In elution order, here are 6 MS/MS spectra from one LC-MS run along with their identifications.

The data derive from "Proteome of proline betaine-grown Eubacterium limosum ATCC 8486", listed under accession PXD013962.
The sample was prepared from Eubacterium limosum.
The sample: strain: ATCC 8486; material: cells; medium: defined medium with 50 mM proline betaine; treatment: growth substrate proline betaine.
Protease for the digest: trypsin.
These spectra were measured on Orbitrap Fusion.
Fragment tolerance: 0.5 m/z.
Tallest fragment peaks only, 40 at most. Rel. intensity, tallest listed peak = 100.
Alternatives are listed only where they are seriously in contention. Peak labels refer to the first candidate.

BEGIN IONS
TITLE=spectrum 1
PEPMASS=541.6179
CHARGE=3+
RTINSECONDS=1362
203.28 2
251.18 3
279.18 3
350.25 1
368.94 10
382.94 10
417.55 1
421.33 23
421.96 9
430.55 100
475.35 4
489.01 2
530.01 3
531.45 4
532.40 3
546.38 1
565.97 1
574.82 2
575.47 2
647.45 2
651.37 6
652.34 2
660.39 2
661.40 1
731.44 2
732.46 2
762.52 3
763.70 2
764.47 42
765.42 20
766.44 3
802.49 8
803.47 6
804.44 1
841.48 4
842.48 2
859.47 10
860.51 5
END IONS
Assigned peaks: 350.25 -> b3; 382.94 -> b7 2+; 421.33 -> y8-H2O 2+; 430.55 -> y8 2+; 475.35 -> y4; 546.38 -> y5; 647.45 -> y6; 651.37 -> b6; 652.34 -> b6 isotope; 762.52 -> y7; 764.47 -> b7; 765.42 -> b7 isotope; 841.48 -> y8-H2O; 859.47 -> y8; 860.51 -> y8 isotope
Leading candidate: IVHGDEIPDTATNLK
Match probability: 0.99
Runners-up: -

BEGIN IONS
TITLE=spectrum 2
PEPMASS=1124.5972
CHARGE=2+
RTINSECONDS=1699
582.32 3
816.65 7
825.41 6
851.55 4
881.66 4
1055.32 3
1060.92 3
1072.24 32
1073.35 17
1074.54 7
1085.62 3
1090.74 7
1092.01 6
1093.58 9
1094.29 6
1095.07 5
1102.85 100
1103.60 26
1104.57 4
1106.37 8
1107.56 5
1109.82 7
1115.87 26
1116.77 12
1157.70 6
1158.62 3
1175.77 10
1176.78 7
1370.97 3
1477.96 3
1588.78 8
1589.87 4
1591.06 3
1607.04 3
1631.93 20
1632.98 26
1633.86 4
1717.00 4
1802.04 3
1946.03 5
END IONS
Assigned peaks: 582.32 -> b7-H2O; 851.55 -> y8; 881.66 -> y17 2+; 1115.87 -> prec-H2O 2+; 1157.70 -> y12-H2O; 1175.77 -> y12; 1176.78 -> y12 isotope; 1631.93 -> y16-NH3; 1717.00 -> b18; 1802.04 -> y18-NH3; 1946.03 -> b21
Leading candidate: TSGAIGIPGYRPAGVFTAGTAQR
Match probability: 0.90
Runners-up: -

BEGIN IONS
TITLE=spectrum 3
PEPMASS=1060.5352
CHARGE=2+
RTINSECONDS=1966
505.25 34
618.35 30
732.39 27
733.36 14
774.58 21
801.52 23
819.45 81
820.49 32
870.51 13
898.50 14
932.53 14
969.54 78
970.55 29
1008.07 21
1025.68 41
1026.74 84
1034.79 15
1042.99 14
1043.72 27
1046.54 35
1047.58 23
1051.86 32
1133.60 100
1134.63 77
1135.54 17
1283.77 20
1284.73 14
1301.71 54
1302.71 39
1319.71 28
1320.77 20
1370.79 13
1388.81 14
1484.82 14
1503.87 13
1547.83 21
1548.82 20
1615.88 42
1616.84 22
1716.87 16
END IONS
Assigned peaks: 505.25 -> y4; 618.35 -> y5; 732.39 -> y6; 733.36 -> y6 isotope; 801.52 -> b8; 819.45 -> y7; 820.49 -> y7 isotope; 870.51 -> b9-H2O; 932.53 -> y8; 969.54 -> b10-H2O; 970.55 -> b10-H2O isotope; 1046.54 -> y9; 1047.58 -> y9 isotope; 1051.86 -> prec-H2O 2+; 1133.60 -> y10; 1134.63 -> y10 isotope; 1283.77 -> b13-H2O; 1301.71 -> b13; 1302.71 -> b13 isotope; 1319.71 -> y12; 1320.77 -> y12 isotope; 1370.79 -> b14-H2O; 1388.81 -> b14; 1484.82 -> b15-H2O; 1615.88 -> b16; 1616.84 -> b16 isotope; 1716.87 -> b17
Leading candidate: VISAVEMASVSNISNLTNDR
Match probability: 0.90
Runners-up: -

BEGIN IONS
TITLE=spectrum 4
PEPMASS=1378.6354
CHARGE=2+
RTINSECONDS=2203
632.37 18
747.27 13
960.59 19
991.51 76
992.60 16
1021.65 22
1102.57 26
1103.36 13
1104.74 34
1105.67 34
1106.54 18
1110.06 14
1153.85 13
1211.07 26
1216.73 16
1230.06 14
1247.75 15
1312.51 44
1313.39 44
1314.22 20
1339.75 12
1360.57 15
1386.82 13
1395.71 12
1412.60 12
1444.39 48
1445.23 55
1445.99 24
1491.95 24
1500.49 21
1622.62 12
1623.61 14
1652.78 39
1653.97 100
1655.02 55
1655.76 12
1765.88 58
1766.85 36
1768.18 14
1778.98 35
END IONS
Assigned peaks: 632.37 -> y5; 747.27 -> y6; 960.59 -> b10-H2O; 991.51 -> y8; 992.60 -> y8 isotope; 1104.74 -> y9; 1652.78 -> b16; 1765.88 -> b17; 1766.85 -> b17 isotope; 1778.98 -> y15
Leading candidate: AC[+57.0215]IAAGFSSIMFDGSHLPFDENIEK
Match probability: 0.90
Runners-up: -

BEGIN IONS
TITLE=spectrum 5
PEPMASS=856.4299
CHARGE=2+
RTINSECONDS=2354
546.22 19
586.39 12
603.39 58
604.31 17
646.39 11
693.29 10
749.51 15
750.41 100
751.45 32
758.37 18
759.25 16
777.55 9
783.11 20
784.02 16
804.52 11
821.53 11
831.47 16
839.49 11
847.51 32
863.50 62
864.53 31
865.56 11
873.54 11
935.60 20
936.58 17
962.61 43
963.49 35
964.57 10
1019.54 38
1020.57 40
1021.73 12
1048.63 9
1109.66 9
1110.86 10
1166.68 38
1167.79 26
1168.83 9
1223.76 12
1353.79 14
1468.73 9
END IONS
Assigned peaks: 546.22 -> b5; 586.39 -> y5-NH3; 603.39 -> y5; 604.31 -> y5 isotope; 693.29 -> b6; 750.41 -> y6; 751.45 -> y6 isotope; 783.11 -> y14 2+; 831.47 -> b8-H2O; 847.51 -> prec-H2O 2+; 863.50 -> y7; 864.53 -> y7 isotope; 962.61 -> y8; 1019.54 -> y9; 1109.66 -> b10; 1166.68 -> y10; 1167.79 -> y10 isotope
Leading candidate: FPDGEFGVIFPIMSR
Match probability: 0.99
Runners-up: -

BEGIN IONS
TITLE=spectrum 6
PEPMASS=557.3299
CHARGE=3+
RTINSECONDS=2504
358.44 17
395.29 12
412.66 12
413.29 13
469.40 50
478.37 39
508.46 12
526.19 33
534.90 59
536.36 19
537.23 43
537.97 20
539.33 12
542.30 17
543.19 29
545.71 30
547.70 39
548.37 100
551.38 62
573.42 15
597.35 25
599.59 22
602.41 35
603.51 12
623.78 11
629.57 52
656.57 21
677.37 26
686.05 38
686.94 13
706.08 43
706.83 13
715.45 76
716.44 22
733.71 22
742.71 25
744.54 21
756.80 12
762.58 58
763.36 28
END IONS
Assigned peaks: 358.44 -> y6 2+; 395.29 -> b4-H2O; 413.29 -> b4; 469.40 -> y4-H2O or b10-H2O 2+; 478.37 -> b10 2+; 526.19 -> b5; 534.90 -> b11 2+; 537.23 -> y10 2+; 551.38 -> prec-H2O 3+; 597.35 -> b6; 602.41 -> y5; 603.51 -> y5 isotope; 629.57 -> y12 2+; 686.05 -> y13 2+; 706.08 -> b14 2+; 715.45 -> y6; 716.44 -> y6 isotope; 742.71 -> y14 2+; 762.58 -> b15 2+
Leading candidate: ADIIIAGTSILDNILK
Match probability: 0.99
Runners-up: -